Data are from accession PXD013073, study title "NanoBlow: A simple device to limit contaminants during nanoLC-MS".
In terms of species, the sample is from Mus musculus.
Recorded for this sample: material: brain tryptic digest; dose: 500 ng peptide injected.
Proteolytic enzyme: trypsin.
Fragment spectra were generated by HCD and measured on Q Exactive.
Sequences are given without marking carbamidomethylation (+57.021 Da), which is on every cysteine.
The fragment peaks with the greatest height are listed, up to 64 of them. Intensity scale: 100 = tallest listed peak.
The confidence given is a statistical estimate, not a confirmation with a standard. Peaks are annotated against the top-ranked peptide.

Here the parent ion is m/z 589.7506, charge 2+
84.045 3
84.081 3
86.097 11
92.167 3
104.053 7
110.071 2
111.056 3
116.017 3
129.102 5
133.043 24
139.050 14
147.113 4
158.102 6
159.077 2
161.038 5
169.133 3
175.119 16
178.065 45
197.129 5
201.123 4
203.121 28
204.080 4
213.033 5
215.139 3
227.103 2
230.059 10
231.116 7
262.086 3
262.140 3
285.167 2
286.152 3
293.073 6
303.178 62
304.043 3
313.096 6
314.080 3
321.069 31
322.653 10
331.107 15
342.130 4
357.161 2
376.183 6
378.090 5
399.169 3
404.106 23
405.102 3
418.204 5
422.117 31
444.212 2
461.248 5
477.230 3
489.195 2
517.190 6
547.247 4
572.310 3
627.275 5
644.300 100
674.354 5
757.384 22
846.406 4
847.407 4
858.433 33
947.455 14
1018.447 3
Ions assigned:
175.119 → y1 +R
303.178 → y2 +Q
418.204 → y3 +D
547.247 → y4 +E
644.300 → y5 +P
322.653 → y5 2+
757.384 → y6 +L
858.433 → y7 +T
321.069 → b2 +CC
422.117 → b3 +T
285.167 → y2-H2O
286.152 → y2-NH3
627.275 → y5-NH3
404.106 → b3-H2O
517.190 → b4-H2O
133.043 → a1
293.073 → a2
197.129 → int. TL-H2O
215.139 → int. TL
227.103 → int. PE
262.086 → int. CT
342.130 → int. PED
84.045 → immonium E-H2O
86.097 → immonium L/I
Possible peptides:
1. CCTLPEDQR: almost certain
Precursor error: +0.9 ppm | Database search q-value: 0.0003 | Observed mass: 1177.487 Da | Order not fixed by the main ion series: none